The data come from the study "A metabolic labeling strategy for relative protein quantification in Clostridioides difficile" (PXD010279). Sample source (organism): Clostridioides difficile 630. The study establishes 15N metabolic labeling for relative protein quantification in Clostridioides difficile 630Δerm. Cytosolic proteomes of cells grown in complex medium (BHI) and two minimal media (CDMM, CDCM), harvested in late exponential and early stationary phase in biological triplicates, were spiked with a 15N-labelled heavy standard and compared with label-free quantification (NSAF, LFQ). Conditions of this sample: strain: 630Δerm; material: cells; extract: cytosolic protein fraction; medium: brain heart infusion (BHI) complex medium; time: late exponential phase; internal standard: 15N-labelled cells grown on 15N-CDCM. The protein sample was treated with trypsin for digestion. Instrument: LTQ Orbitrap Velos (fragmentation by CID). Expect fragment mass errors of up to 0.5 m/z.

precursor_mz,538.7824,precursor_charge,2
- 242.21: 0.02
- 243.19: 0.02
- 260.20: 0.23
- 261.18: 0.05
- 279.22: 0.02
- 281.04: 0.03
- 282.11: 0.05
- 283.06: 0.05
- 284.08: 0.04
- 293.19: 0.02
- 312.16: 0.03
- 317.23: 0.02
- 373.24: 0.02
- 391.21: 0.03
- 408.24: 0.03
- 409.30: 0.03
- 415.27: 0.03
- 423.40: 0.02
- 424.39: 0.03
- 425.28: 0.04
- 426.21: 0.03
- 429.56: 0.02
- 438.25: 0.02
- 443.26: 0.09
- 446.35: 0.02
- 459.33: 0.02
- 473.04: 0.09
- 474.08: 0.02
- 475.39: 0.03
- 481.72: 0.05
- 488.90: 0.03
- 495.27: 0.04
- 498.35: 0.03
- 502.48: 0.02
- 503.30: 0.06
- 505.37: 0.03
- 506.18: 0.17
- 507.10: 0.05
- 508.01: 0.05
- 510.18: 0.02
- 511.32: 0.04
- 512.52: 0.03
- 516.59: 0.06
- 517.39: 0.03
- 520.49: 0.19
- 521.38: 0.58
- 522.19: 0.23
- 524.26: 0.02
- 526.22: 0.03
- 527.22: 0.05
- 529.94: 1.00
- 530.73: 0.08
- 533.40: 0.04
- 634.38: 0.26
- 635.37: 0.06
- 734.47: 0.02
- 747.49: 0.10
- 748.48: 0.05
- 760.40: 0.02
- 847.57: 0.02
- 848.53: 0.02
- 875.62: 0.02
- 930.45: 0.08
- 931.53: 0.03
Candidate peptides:
- GGSQITSEGIK (high, 99%)
PTMs: none
Formula: C44H77N13O18
Matched intensity: 48%
Backbone bonds with an ion: 7 of 10
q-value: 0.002
Protein: Transcriptional regulator, sigma-54-dependent (CD630_11860, Q18B47)
Residues: 650-660
Organism: Clostridioides difficile
Precursor neutral mass: 1075.550 Da
Residues the ladder does not order: G1-Q4
Fragment matches:
| m/z | ion |
|---|---|
| 242.21 | y2-H2O |
| 260.20 | y2 |
| 312.16 | b4-H2O |
| 317.23 | y3 |
| 415.27 | a5 |
| 425.28 | b5-H2O |
| 443.26 | b5 |
| 446.35 | y4 |
| 473.04 | y9-H2O 2+ |
| 526.22 | b6-H2O |
| 527.22 | b6-NH3 |
| 529.94 | precursor-H2O 2+ |
| 533.40 | y5 |
| 634.38 | y6 |
| 635.37 | y6 M+1 |
| 747.49 | y7 |
| 748.48 | y7 M+1 |
| 760.40 | b8 |
| 930.45 | b10 |
| 931.53 | b10 M+1 |